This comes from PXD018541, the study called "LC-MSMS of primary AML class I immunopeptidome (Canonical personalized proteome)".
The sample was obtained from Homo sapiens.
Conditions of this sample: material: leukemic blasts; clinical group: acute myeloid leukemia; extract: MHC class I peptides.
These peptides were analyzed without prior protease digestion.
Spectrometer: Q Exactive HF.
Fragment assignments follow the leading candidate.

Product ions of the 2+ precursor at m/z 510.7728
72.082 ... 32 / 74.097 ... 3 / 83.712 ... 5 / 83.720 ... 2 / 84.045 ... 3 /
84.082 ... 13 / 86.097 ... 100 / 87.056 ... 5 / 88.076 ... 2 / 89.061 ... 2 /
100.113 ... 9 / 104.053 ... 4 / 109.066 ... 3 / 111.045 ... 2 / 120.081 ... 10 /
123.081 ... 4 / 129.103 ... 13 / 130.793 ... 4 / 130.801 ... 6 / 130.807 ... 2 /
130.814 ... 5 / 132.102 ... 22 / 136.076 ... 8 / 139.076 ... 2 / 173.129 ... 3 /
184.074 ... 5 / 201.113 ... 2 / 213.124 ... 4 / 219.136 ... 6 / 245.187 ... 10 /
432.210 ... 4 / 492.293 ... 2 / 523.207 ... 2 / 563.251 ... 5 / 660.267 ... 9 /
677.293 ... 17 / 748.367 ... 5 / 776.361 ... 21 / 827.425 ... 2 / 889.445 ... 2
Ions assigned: y1 +I at 132.102 | y2 +L at 245.187 | b4 at 432.210 | b5 +M at 563.251 | b6 +N at 677.293 | b7 +V at 776.361 | b8 +L at 889.445 | b6-NH3 at 660.267 | a7 at 748.367 | imm. V at 72.082 | imm. E-H2O at 84.045 | imm. K-NH3 at 84.082 | imm. L/I at 86.097 | imm. N at 87.056 | imm. M at 104.053
Proposed peptides:
1) KSSEMNVLI [0.99]
Mods: none
Chemical formula: C43H77N11O15S
Theoretical neutral mass: 1019.5321 Da
Matched intensity: 70%
Protein match: Adenylyl cyclase-associated protein 1 (CAP1, Q01518)
Protein positions: 433-441
Neutral mass: 1019.531 Da